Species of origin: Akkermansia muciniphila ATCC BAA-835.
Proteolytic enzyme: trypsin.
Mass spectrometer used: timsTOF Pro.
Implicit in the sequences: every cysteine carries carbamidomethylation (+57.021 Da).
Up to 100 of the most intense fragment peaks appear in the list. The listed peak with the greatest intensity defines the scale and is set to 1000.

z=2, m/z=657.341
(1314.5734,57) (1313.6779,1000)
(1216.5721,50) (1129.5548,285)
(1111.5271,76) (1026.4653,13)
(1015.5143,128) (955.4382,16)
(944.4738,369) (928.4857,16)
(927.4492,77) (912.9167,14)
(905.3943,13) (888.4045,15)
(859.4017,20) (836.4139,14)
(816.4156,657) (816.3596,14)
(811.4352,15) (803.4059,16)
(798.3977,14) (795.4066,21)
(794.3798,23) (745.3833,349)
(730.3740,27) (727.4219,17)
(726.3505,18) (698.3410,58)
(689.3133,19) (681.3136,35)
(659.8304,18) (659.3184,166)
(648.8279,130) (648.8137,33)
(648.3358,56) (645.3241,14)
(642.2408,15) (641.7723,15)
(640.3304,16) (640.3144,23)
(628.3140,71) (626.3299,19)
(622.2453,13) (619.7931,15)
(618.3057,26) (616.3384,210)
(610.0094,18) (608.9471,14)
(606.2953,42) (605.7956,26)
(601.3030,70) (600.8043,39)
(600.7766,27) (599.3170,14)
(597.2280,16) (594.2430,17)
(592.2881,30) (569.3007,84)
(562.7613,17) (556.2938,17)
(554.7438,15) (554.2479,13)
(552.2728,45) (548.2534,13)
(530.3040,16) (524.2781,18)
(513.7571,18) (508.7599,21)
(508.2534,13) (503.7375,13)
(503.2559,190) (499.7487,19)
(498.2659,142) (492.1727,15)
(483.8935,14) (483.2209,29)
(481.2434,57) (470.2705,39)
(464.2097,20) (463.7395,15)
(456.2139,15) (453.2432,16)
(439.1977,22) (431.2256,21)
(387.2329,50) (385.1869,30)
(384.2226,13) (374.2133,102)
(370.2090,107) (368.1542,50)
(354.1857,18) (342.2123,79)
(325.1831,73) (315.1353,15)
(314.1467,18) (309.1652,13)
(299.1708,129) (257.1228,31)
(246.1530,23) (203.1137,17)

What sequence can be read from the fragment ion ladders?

The precursor ion (m/z 657.341, charge 2+) has a neutral mass of 1312.667 Da.

The y ions, taken from the C-terminus, build up from water plus a proton (19.018):
y2 246.1530: +227.1352 = a gap that fits A + R, or L/I + N, or Q + V (order open)
y3 374.2133: +128.0603 = Q
y4 503.2559: +129.0426 = E
y5 616.3384: +113.0825 = L/I
y6 745.3833: +129.0449 = E
y7 816.4156: +71.0323 = A
y8 944.4738: +128.0582 = Q
y9 1015.5143: +71.0405 = A
y10 1129.5548: +114.0405 = N
Remaining mass between the last y ion and MH+: 184.12 = a gap that fits A + L/I (order open)

Start at 1.007 (a proton) and follow the b series from the N-terminus:
b 299.1708: +298.1635 = a gap (residues unknown)
b 370.2090: +71.0382 = A
b 498.2659: +128.0569 = Q
b 569.3007: +71.0348 = A
b 698.3410: +129.0403 = E
b 811.4352: +113.0942 = L/I

Result: (184.12 Da)NAQAELEQ(227.1352 Da), incomplete where a mass is shown. Mass does not tell L from I, so L stands for either.

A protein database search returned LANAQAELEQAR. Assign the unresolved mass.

184.12: LA, 184.121 by calculation
227.1352: AR, 227.138 by calculation
Total: 1312.674 Da calculated, 1312.667 Da from the precursor.

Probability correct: 99%
Peak annotations: 246.15 = y2, 374.21 = y3, 503.26 = y4, 616.34 = y5, 745.38 = y6, 816.42 = y7, 944.47 = y8, 1015.51 = y9, 508.25 = y9²⁺, 1129.55 = y10, 600.80 = y11²⁺, 299.17 = b3, 370.21 = b4, 498.27 = b5, 569.30 = b6, 698.34 = b7, 811.44 = b8, 599.32 = y5-NH3, 798.40 = y7-H2O, 927.45 = y8-NH3, 463.74 = y8-H2O²⁺, 499.75 = y9-NH3²⁺, 1111.53 = y10-H2O, 592.29 = y11-NH3²⁺, 481.24 = b5-NH3, 552.27 = b6-NH3, 681.31 = b7-NH3, 342.21 = a4, 470.27 = a5, 648.34 = precursor-H2O²⁺, 648.83 = precursor-NH3²⁺, 1313.68 = precursor, 257.12 = int(ANA), 314.15 = int(NAQ)